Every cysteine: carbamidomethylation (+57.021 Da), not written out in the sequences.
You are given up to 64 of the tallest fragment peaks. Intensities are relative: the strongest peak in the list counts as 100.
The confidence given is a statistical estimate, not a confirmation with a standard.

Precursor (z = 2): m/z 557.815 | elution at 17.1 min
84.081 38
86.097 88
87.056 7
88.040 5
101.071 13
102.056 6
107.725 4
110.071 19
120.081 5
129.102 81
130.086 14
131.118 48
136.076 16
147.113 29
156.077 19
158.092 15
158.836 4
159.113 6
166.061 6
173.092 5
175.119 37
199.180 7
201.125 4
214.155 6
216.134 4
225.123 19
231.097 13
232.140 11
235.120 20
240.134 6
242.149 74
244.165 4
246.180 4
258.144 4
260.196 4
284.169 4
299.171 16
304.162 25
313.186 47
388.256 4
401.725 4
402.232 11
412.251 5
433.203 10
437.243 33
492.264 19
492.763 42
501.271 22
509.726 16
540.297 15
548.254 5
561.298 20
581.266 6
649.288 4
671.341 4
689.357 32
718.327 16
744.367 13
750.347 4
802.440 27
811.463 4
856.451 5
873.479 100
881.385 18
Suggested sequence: LQALQKEER (confidence 99%)
Mods: none | Formula: C47H83N15O16 | Calculated mass: 1113.6142 Da | Intensity explained: 59% | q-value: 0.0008 | Order taken from the database: none
Assignments:
- 175.119: y1
- 304.162: y2
- 433.203: y3
- 561.298: y4
- 689.357: y5
- 802.440: y6
- 401.725: y6++
- 873.479: y7
- 437.243: y7++
- 501.271: y8++
- 242.149: b2
- 313.186: b3
- 811.463: b7
- 158.092: y1-NH3
- 671.341: y5-H2O
- 856.451: y7-NH3
- 492.264: y8-H2O++
- 492.763: y8-NH3++
- 225.123: b2-NH3
- 214.155: a2
- 240.134: internal KE-H2O
- 258.144: internal KE
- 84.081: imm. K-NH3
- 86.097: imm. L/I
- 101.071: imm. Q
- 102.056: imm. E

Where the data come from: The peptides come from proteins digested with trypsin.